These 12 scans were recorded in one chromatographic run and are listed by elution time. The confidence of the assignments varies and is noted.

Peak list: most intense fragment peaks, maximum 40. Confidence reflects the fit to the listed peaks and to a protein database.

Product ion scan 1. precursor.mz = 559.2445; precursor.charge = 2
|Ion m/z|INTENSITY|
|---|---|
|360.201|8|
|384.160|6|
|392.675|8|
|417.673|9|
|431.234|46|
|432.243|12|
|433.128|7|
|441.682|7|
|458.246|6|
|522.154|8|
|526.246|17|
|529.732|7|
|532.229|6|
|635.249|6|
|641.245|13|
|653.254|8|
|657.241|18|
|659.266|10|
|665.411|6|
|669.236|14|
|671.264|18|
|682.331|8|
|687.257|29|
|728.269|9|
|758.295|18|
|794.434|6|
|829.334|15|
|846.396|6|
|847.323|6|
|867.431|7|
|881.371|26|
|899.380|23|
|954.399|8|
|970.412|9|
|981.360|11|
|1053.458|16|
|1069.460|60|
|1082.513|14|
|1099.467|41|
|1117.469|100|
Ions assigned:
y3: 360.20
y7-NH3++: 384.16
y7++: 392.68
y4: 431.23
y8-NH3++: 441.68
y6-H2O: 653.25
a6: 659.27
b6-H2O: 669.24
y6: 671.26
b6: 687.26
b7: 758.30
b8: 829.33
y8-H2O: 881.37
y8: 899.38
y9: 970.41
First choice: FADLSEAANR with an aluminium ion in place of three protons (+23.958 Da); the site is not settled (90%)
From protein: Vimentin (VIM, P08670); Taxon: Homo sapiens; Neutral mass: 1116.474 Da

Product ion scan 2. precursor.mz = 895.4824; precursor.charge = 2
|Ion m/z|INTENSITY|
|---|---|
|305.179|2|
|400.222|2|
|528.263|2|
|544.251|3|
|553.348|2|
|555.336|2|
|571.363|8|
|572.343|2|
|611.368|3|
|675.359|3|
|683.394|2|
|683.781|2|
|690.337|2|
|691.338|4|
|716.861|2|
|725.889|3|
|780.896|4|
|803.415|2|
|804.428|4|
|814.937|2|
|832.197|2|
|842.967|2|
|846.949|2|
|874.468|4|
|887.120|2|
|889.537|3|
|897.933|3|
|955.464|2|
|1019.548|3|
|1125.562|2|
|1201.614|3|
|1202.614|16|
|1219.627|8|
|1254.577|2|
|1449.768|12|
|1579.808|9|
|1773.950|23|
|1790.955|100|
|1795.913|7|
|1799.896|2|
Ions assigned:
y3: 305.18
y6: 690.34
y13-NH3++: 780.90
y7: 803.42
b7: 874.47
y10-H2O: 1201.61
y10-NH3: 1202.61
y10: 1219.63
First choice: VLETKW[+15.9949]TLLQEQGTK (40%)
Neutral mass: 1788.950 Da

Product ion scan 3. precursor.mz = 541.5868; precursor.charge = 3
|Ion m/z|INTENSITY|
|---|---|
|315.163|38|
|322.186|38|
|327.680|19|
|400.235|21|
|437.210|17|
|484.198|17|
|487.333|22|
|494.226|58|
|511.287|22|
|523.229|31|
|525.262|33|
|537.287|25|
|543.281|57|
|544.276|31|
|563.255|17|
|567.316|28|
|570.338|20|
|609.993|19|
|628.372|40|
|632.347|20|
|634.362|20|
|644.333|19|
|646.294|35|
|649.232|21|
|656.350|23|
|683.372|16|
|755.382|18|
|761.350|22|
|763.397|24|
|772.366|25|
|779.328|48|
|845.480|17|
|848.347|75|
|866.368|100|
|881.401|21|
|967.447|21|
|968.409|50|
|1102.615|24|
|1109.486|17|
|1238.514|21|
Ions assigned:
internal AKD: 315.16
y2: 322.19
y3: 437.21
y4: 494.23
b5-H2O: 525.26
b5: 543.28
y5: 563.26
y6-H2O: 646.29
b6: 656.35
y7: 779.33
y8-H2O: 848.35
y8: 866.37
First choice: DLAKDITSDTS[-18.0106]GDFR (80%); else DLAKDITSDT[-18.0106]SGDFR (5%)
Too few site-determining ions to place the modification firmly.
From protein: Annexin A1 (ANXA1, P04083); Taxon: Homo sapiens; Neutral mass: 1621.739 Da

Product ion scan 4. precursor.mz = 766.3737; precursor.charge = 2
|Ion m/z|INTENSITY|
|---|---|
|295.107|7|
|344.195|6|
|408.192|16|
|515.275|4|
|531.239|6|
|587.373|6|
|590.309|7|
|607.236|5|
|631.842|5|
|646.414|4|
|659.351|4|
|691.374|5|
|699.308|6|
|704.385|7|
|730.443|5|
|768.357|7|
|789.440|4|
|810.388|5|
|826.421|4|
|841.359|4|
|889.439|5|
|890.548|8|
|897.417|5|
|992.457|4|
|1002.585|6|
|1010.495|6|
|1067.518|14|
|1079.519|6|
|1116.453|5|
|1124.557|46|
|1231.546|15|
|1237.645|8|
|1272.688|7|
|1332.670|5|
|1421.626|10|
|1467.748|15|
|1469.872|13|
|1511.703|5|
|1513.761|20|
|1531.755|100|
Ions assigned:
b2: 295.11
b3-CH4SO: 344.20
b3: 408.19
y6: 810.39
y7: 897.42
y8: 1010.50
y9: 1067.52
y10: 1124.56
y11: 1237.65
First choice: M[+15.9949]FIGGLSW[+31.9898]DTTKK (35%)
Neutral mass: 1530.733 Da

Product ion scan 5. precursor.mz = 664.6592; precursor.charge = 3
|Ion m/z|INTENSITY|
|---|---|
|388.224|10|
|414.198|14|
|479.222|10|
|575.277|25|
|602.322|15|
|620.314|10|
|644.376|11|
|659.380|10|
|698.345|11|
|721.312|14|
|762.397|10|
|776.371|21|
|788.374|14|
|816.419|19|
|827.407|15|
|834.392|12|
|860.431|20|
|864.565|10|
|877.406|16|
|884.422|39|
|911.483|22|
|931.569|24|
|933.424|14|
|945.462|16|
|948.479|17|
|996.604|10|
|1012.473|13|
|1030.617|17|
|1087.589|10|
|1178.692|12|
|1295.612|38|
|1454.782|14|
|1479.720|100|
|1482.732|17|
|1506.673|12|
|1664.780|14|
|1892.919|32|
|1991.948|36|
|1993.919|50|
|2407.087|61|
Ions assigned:
y6++: 414.20
y6: 827.41
y7: 884.42
y8: 1012.47
y13: 1479.72
y15: 1664.78
y17: 1892.92
First choice: VDINAPDVGVQGPDW[+31.9898]HLK (30%)
Neutral mass: 1990.956 Da

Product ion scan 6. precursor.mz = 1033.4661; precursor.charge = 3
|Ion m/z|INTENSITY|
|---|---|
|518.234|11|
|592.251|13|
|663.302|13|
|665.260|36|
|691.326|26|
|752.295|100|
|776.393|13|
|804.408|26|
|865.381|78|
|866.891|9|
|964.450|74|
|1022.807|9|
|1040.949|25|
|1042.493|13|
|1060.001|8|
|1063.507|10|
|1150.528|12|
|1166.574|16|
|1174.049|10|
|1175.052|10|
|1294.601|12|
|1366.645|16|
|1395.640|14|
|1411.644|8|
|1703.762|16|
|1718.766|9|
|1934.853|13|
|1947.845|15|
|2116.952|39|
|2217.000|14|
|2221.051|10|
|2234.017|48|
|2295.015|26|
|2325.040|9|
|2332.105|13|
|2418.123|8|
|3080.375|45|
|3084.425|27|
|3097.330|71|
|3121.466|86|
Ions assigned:
y4: 518.23
b5: 592.25
y5: 665.26
y6: 752.30
y7: 865.38
b15++: 866.89
y8: 964.45
y9: 1063.51
y10: 1150.53
b21++: 1174.05
y12: 1366.65
y15: 1703.76
b19-H2O: 2116.95
b20-NH3: 2217.00
b20: 2234.02
First choice: T[+27.9949]LYDAELSQMQSHISDTSVVLSM[+15.9949]DNNR (20%); else [+27.9949]-TLYDAELSQMQSHISDTSVVLSM[+15.9949]DNNR (15%)
Too few site-determining ions to place the modification firmly.
Neutral mass: 3097.376 Da

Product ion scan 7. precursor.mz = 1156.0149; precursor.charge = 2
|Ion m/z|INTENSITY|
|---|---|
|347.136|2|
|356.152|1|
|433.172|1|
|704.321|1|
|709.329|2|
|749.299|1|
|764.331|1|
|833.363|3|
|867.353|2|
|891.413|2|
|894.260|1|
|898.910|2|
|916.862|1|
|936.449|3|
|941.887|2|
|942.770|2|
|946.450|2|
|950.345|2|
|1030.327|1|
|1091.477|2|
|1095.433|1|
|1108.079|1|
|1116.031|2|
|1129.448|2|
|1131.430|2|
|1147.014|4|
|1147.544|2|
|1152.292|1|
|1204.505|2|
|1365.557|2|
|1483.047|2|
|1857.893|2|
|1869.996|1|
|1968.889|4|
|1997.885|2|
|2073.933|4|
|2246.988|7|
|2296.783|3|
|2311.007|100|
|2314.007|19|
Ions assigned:
b3: 347.14
y6: 704.32
y7: 833.36
y8: 946.45
parent-H2O++: 1147.01
b11: 1365.56
parent: 2311.01
First choice: M[+15.9949]AQQM[+31.9898]LDLEEQLEEEEAAR (35%)
Neutral mass: 2310.015 Da

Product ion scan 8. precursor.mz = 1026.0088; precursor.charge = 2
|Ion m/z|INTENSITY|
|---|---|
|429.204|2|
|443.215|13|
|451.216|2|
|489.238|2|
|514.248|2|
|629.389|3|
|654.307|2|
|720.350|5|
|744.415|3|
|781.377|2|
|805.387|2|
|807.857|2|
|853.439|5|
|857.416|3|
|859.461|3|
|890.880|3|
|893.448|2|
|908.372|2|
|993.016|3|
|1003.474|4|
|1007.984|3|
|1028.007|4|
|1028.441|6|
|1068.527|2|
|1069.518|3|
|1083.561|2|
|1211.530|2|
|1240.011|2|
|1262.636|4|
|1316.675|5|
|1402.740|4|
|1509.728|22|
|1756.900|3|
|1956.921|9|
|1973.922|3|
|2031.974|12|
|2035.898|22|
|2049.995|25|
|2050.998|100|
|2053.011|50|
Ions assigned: none made
First choice: no peptide assigned
Neutral mass: 2050.003 Da

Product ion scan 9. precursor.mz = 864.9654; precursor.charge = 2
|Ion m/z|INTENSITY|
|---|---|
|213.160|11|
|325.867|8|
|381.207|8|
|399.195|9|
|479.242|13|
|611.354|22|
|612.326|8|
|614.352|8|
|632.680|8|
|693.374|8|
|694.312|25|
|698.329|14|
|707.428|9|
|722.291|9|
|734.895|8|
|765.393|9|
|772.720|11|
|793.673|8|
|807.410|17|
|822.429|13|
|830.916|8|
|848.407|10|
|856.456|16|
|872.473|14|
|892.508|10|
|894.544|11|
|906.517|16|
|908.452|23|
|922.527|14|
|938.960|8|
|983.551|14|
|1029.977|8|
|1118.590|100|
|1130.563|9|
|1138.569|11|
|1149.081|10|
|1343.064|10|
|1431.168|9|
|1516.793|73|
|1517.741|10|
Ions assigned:
b2: 213.16
b6: 611.35
y5: 694.31
y6: 807.41
parent-NH3++: 856.46
a9: 894.54
y7: 908.45
b9: 922.53
y9: 1118.59
y13: 1516.79
First choice: LVINGNPITIFQERD (85%)
From protein: Glyceraldehyde-3-phosphate dehydrogenase (GAPDH, P04406); Taxon: Homo sapiens; Neutral mass: 1727.916 Da; Specificity: one end was not made by the enzyme

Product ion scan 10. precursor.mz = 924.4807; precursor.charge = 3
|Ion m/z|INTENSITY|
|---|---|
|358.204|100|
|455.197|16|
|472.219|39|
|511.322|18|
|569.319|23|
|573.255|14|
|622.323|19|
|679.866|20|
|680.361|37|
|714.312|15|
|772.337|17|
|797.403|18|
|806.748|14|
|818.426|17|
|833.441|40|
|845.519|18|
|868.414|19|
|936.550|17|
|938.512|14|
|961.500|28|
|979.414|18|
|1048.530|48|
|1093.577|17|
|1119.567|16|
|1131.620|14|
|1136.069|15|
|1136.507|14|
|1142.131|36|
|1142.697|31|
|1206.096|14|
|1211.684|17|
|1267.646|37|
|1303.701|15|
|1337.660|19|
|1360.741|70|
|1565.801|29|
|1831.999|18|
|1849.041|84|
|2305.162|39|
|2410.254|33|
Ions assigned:
y11: 1093.58
y13: 1303.70
First choice: SVDLEVQAGQVDVKLPEGHVPEGAGLK (45%); else PPPNKISSDM[+15.9949]PVSLRDALVFMELAK (10%)
The evidence is split between these peptides.
Neutral mass: 2770.420 Da

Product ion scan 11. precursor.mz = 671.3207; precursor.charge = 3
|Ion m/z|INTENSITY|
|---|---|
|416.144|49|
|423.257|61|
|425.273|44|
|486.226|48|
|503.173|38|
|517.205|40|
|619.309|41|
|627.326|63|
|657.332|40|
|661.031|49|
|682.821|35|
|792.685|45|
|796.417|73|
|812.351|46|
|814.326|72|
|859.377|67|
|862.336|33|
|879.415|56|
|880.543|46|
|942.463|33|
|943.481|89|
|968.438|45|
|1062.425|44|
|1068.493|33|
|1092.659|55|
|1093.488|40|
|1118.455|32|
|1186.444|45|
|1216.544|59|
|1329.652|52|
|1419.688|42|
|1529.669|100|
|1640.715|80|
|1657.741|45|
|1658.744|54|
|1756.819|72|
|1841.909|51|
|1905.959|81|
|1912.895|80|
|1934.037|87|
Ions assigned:
y3: 423.26
y6: 796.42
y7: 943.48
b11: 1216.54
y12: 1529.67
y13-NH3: 1640.72
y13: 1657.74
y13 13C: 1658.74
y14: 1756.82
y16: 1912.90
First choice: VGVVQFSNDVFPEFYLK, carrying an aluminium ion in place of three protons (+23.958 Da) at an undetermined site (40%)
Neutral mass: 2010.940 Da

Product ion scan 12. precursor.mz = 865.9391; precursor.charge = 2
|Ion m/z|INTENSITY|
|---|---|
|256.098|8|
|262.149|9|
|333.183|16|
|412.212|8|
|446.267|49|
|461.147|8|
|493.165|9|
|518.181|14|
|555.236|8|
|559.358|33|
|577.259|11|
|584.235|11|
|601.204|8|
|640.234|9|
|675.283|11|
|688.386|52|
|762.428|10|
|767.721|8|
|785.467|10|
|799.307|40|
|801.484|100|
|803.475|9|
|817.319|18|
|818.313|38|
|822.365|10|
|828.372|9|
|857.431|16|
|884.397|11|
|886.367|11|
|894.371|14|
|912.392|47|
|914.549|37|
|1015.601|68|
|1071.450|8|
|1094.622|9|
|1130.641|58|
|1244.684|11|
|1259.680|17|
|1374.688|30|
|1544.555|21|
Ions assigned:
y2: 262.15
y3: 333.18
y4: 446.27
internal TDED: 461.15
y5: 559.36
y6: 688.39
b8-H2O: 799.31
y7: 801.48
b8: 817.32
parent-NH3++: 857.43
b9-H2O: 912.39
y8: 914.55
y9: 1015.60
y10: 1130.64
y11: 1259.68
y12: 1374.69
First choice: [+27.9949]-GLGTDEDTLIEILASR (50%); else GLGT[+27.9949]DEDTLIEILASR (30%)
Too few site-determining ions to place the modification firmly.
From protein: Annexin A1 (ANXA1, P04083); Taxon: Homo sapiens; Neutral mass: 1729.864 Da

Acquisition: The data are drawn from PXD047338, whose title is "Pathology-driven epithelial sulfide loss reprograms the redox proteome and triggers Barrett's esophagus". Sample from Homo sapiens. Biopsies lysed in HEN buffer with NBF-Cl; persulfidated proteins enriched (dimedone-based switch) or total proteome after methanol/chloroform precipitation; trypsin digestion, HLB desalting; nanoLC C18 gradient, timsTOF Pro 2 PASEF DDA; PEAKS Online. The sample: material: esophageal biopsy. Proteolysis was carried out with trypsin. Instrument | timsTOF Pro 2.